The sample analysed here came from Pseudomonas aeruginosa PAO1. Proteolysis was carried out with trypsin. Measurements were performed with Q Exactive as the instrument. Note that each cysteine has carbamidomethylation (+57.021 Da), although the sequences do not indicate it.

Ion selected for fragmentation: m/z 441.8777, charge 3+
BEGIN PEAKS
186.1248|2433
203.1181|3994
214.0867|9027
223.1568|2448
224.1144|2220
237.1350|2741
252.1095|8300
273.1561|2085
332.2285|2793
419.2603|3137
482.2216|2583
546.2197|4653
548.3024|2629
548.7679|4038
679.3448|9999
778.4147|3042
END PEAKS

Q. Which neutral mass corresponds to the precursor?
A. Result 1322.611 Da; calc: (m/z − 1.00728) × 3.

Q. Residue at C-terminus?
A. Lysine, i.e. K.

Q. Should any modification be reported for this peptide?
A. Yes. Modification entry: oxidation on M2.

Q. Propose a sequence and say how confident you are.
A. FM[Oxidation]NHVMESGKK
Confidence in the match: almost certain, 99%

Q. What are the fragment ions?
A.
m/z 679.34: y6
m/z 546.22: b4
m/z 419.26: y4
m/z 778.41: y7
m/z 332.23: y3
m/z 548.30: y5
m/z 482.22: int(NHVM)
m/z 273.16: int(SGK)

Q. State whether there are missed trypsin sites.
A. n = 1; after K10.